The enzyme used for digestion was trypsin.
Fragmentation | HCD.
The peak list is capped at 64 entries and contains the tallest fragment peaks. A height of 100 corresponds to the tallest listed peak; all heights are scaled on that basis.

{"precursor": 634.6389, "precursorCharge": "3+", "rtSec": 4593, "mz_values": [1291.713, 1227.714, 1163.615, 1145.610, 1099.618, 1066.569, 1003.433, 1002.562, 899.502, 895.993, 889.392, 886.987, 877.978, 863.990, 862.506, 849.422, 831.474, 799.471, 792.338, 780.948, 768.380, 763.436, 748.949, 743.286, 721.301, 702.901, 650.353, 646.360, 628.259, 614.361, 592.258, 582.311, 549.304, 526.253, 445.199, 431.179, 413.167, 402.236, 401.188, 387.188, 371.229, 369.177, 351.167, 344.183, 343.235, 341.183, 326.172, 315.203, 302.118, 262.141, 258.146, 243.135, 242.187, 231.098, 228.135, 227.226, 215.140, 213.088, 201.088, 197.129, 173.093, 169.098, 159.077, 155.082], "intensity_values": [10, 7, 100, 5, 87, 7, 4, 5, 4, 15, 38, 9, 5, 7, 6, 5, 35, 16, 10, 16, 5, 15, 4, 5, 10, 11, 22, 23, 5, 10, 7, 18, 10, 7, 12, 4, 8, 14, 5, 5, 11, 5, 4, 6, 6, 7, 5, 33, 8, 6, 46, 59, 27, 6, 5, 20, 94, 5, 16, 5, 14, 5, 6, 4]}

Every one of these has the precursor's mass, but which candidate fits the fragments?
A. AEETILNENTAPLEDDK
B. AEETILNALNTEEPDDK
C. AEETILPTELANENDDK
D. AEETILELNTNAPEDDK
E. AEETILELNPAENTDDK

Choice E (AEETILELNPAENTDDK). The number of matched b and y ions is 3 for A, 3 for B, 3 for C, 6 for D and 9 for E.

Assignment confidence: near certain
Labelled peaks:
173.093 → a2
201.088 → b2
231.098 → y4-NH3++
262.141 → y2
413.167 → b4-H2O
431.179 → b4
445.199 → y8++
526.253 → b5-H2O
592.258 → y5
628.259 → internal PAENTD
721.301 → y6
768.380 → b7-H2O
792.338 → y7
889.392 → y8
1003.433 → y9
Likely also present: IETGVLKPGM(ox)VLTFSPAK, charge 3, m/z 635.36; its peaks: b2 243.135, y3 315.203, b3 344.183, y4 402.236, y5 549.304, y6 650.353, y7 763.436, y8 862.506, y10 1066.569, y11 1163.615, y12 1291.713